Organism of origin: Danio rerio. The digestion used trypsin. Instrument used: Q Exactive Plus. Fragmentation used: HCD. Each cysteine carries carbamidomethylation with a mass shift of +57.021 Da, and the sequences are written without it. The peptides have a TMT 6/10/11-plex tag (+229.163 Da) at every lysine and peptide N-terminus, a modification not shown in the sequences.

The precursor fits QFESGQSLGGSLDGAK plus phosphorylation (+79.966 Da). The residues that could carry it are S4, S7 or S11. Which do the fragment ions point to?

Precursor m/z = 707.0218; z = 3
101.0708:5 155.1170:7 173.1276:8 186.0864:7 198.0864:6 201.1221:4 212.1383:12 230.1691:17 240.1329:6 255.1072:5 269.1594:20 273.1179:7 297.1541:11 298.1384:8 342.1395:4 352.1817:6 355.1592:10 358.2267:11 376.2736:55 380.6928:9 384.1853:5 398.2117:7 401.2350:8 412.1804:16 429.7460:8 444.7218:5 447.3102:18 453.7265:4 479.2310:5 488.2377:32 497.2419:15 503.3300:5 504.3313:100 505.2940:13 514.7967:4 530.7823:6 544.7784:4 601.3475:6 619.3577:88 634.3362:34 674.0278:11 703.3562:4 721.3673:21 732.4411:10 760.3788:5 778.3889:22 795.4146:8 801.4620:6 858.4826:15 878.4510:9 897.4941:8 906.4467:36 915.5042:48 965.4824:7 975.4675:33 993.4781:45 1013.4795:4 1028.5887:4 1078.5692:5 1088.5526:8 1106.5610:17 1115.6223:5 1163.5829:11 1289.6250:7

The modification is on S11: QFESGQSLGGS(ph)LDGAK. b7 at 993.4781, b8 at 1106.5610 and b9 at 1163.5829 can be matched with the modification on S11, but not with it on S7. Take b5 at 778.3889, b6 at 906.4467 and b7 at 993.4781: this evidence fits S11 and not S4.

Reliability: confident
Marked peaks:
376.2736	y1 +K
447.3102	y2 +A
504.3313	y3 +G
619.3577	y4 +D
732.4411	y5 +L
1013.4795	y8 +GGS(ph)
358.2267	b1 +Q
505.2940	b2 +F
634.3362	b3 +E
721.3673	b4 +S
778.3889	b5 +G
906.4467	b6 +Q
993.4781	b7 +S
1106.5610	b8 +L
1163.5829	b9 +G
601.3475	y4-H2O
801.4620	y6-H3PO4
401.2350	y6-H3PO4²⁺
858.4826	y7-H3PO4
429.7460	y7-H3PO4²⁺
915.5042	y8-H3PO4
1028.5887	y9-H3PO4
514.7967	y9-H3PO4²⁺
1115.6223	y10-H3PO4
703.3562	b4-H2O
760.3788	b5-H2O
975.4675	b7-H2O
1088.5526	b8-H2O
1289.6250	b11-H3PO4
878.4510	a6
965.4824	a7
1078.5692	a8
173.1276	internal SL-CO
186.0864	internal GQ
201.1221	internal SL
255.1072	internal SGQ-H2O
273.1179	internal SGQ
101.0708	imm. Q
230.1691	intact tag